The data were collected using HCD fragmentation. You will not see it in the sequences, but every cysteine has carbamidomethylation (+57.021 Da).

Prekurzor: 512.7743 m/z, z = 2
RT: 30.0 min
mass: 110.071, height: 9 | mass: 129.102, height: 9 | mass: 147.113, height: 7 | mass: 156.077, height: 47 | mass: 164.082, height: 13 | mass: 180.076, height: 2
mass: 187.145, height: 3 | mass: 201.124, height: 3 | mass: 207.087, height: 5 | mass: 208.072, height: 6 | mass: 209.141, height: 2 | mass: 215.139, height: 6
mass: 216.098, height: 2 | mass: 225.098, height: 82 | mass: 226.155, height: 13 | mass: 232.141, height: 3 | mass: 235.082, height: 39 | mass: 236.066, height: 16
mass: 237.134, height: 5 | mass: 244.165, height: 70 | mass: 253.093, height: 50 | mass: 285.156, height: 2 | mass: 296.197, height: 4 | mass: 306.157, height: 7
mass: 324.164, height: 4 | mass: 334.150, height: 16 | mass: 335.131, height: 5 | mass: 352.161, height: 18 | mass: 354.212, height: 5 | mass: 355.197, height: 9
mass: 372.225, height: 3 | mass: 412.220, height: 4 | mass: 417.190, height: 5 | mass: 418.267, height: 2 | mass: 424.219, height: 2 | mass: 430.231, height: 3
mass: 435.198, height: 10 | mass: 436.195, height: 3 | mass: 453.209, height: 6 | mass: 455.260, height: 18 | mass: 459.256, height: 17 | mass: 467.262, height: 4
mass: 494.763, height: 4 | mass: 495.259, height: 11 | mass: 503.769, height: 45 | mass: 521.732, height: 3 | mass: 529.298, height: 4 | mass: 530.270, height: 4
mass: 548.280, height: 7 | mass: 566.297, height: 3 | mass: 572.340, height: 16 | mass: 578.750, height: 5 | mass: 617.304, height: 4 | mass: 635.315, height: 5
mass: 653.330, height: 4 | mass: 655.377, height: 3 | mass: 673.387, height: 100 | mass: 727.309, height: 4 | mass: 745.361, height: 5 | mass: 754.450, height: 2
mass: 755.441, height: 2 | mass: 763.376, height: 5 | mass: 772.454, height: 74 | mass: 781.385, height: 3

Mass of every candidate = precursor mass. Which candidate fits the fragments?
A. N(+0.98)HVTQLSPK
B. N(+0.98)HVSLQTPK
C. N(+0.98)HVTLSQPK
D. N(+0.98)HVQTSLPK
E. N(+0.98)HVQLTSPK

Select C (N(+0.98)HVTLSQPK).

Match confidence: confident
Ions assigned: 147.11 y1, 244.17 y2, 372.23 y3, 459.26 y4, 572.34 y5, 673.39 y6, 772.45 y7, 455.26 y8^2, 253.09 b2, 352.16 b3, 453.21 b4, 566.30 b5, 653.33 b6, 781.39 b7, 129.10 y1-H2O, 226.16 y2-H2O, 354.21 y3-H2O, 355.20 y3-NH3, 655.38 y6-H2O, 754.45 y7-H2O, 235.08 b2-H2O, 236.07 b2-NH3, 334.15 b3-H2O, 335.13 b3-NH3, 435.20 b4-H2O, 548.28 b5-H2O, 635.32 b6-H2O, 763.38 b7-H2O, 225.10 a2, 324.16 a3, 503.77 p-H2O^2, 187.15 int. TL-CO, 201.12 int. VT, 209.14 int. HV-CO, 215.14 int. TL, 216.10 int. SQ, 237.13 int. HV, 430.23 int. TLSQ, 110.07 immonium H